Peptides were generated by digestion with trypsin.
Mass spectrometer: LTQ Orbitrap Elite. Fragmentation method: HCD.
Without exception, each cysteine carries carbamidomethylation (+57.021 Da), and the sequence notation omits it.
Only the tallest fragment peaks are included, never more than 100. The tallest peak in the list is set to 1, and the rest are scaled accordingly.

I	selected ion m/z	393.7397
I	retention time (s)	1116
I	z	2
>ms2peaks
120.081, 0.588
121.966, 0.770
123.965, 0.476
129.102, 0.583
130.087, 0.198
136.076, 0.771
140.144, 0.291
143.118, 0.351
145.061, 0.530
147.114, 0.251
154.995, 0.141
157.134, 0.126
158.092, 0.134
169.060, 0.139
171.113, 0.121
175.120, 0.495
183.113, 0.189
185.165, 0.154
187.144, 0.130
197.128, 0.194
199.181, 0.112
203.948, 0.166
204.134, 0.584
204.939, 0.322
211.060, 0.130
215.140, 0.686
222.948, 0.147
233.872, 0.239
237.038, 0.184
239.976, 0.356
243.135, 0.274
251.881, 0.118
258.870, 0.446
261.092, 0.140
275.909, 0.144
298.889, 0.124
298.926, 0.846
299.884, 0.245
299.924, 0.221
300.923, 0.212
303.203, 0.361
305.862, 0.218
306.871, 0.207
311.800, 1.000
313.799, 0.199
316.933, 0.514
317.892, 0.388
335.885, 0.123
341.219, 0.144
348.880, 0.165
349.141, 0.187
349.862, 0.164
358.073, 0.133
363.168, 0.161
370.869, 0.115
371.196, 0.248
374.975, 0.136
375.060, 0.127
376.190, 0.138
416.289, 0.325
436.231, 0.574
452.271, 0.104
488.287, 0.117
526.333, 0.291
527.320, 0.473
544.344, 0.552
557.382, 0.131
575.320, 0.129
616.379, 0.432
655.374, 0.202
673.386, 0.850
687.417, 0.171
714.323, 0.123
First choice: LEQLVGK 0.99
Modified residues: none
Elemental formula: C35H63N9O11
Monoisotopic mass: 785.4647 Da
Mass error: +0.2 ppm
Observed mass: 785.465 Da
Order taken from the database: none
What each peak is: 129.10 = y1-H2O+ | 130.09 = y1-NH3+ | 147.11 = y1+ | 204.13 = y2+ | 215.14 = a2+ | 243.14 = b2+ | 303.20 = y3+ | 341.22 = int QLV | 371.20 = b3+ | 416.29 = y4+ | 527.32 = y5-NH3+ | 544.34 = y5+ | 655.37 = y6-H2O+ | 673.39 = y6+